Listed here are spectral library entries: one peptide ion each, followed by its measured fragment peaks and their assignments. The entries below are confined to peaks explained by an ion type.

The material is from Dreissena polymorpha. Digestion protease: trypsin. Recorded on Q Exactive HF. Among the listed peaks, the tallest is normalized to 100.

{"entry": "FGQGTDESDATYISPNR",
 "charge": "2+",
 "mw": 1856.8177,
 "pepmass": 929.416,
 "MZ": [175.118, 205.095, 333.155, 386.213, 473.249, 562.277, 586.326, 749.390, 850.439, 921.475, 1036.498, 1123.538, 1252.578, 1367.606, 1468.673, 1525.680],
 "intensity": [37, 13, 16, 40, 100, 29, 15, 37, 36, 35, 12, 54, 30, 43, 14, 57],
 "ann": ["y1", "b2", "b3", "y3", "y4", "y10^2", "y5", "y6", "y7", "y8", "y9", "y10", "y11", "y12", "y13", "y14"]}
Match probability: 99%

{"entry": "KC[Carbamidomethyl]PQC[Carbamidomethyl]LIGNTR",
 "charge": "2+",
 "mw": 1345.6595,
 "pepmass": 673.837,
 "MZ": [133.043, 175.120, 272.107, 289.133, 447.228, 560.313, 833.444, 1058.545],
 "intensity": [8, 10, 8, 22, 9, 8, 16, 100],
 "ann": ["Imm-C(cam)", "y1", "b2-17", "b2", "y4", "y5", "y7", "y9"]}
Match probability: 99%

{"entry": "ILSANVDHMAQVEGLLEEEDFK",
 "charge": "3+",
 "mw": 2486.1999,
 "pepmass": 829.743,
 "MZ": [183.113, 187.071, 199.181, 201.124, 215.140, 227.176, 228.135, 229.120, 243.133, 286.142, 294.181, 409.206, 503.164, 538.251, 649.292, 667.295, 778.322, 796.332, 909.419, 981.477, 1022.493, 1052.518, 1079.523, 1131.034, 1131.526, 1180.573, 1208.571, 1307.621, 1418.672, 1465.710, 1637.800],
 "intensity": [4, 4, 100, 37, 5, 37, 6, 6, 15, 5, 38, 16, 4, 17, 5, 28, 7, 35, 39, 8, 7, 14, 44, 7, 14, 21, 27, 14, 6, 15, 7],
 "ann": ["int. LS-18", "int. EG", "a2", "int. LS", "int. LE-28", "b2", "int. QV", "int. VE", "int. LE", "int. VEG", "y2", "y3", "int. EEED", "y4", "y5-18", "y5", "y6-18", "y6", "y7", "b9", "y8", "b10", "y9", "y20^2", "y20^2 iso1", "b11", "y10", "y11", "y12-17", "b14", "y14"]}
Match probability: 99%

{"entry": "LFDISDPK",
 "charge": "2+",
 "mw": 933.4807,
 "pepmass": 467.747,
 "MZ": [70.066, 84.081, 86.097, 101.108, 120.081, 129.102, 130.086, 147.112, 201.124, 226.155, 229.118, 233.165, 244.165, 261.160, 263.103, 376.187, 446.225, 559.308, 674.336],
 "intensity": [15, 15, 100, 3, 59, 23, 7, 18, 13, 13, 3, 39, 100, 7, 3, 13, 3, 3, 14],
 "ann": ["Imm-P", "Imm-K-17", "Imm-L/I", "Imm-K", "Imm-F", "y1-18", "y1-17", "y1", "int. IS", "y2-18", "int. DI", "a2", "y2", "b2", "int. FD", "b3", "y4", "y5", "y6"]}
Match probability: 99%

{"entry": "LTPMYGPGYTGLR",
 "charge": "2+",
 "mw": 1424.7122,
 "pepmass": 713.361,
 "MZ": [104.053, 136.076, 175.119, 181.097, 187.143, 197.128, 199.107, 201.105, 215.139, 229.100, 294.181, 345.224, 382.210, 392.164, 446.274, 449.185, 606.300, 666.355, 763.411, 820.431, 983.496, 1114.535, 1211.588],
 "intensity": [3, 38, 19, 2, 17, 12, 2, 76, 10, 63, 2, 3, 11, 10, 3, 7, 16, 7, 50, 92, 100, 25, 29],
 "ann": ["Imm-M", "Imm-Y", "y1", "int. TP-18", "a2", "b2-18", "int. TP", "int. PM-28", "b2", "int. PM", "b3-18", "y3", "y7^2", "int. PMY", "y4", "int. PMYG", "b5", "y6", "y7", "y8", "y9", "y10", "y11"]}
Match probability: 99%

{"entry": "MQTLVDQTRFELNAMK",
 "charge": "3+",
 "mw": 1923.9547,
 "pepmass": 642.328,
 "MZ": [147.112, 187.144, 215.137, 243.080, 260.106, 278.152, 343.144, 349.190, 361.153, 463.231, 576.321, 619.317, 676.836, 705.370, 726.369, 782.906, 833.440, 888.948, 990.520, 1352.666, 1451.736],
 "intensity": [100, 77, 61, 51, 93, 70, 25, 40, 27, 27, 14, 42, 47, 10, 59, 30, 80, 13, 11, 27, 12],
 "ann": ["y1", "int. TL-28", "int. TL", "b2-17", "b2", "y2", "b3-18", "y3", "b3", "y4", "y5", "y10^2", "y11^2", "y6", "y12^2", "y13^2", "y14^2", "y15-17^2", "y8-18", "y11", "y12"]}
Match probability: 99%